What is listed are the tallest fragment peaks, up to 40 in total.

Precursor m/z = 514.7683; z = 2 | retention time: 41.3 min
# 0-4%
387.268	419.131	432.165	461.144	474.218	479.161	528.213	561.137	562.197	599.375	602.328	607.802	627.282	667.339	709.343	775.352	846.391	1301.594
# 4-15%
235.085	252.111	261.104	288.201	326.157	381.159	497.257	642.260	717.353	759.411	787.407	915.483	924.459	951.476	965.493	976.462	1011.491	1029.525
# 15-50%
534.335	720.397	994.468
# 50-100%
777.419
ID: NHGGEFVLR
Posterior probability: 99%
Mods: none
Precursor error: +2.1 ppm
Explained intensity: 52%
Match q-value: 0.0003
Protein: Glutamate--tRNA ligase (gltX, Q8XBN2)
Position in protein: 32-40
Measured neutral mass: 1027.522 Da
Fragment annotation: 777.419: y7, 720.397: y6, 534.335: y4, 759.411: y7-H2O, 252.111: b2, 235.085: b2-NH3, 642.260: b6, 288.201: y2, 387.268: y3

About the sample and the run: This one is from Escherichia coli. Conditions of this sample: run type: fraction series; extract: tryptic digest, SCX StageTip fractionation; fraction: SCX fraction 1. Digestion protease: trypsin. The mass spectrometer was timsTOF Pro.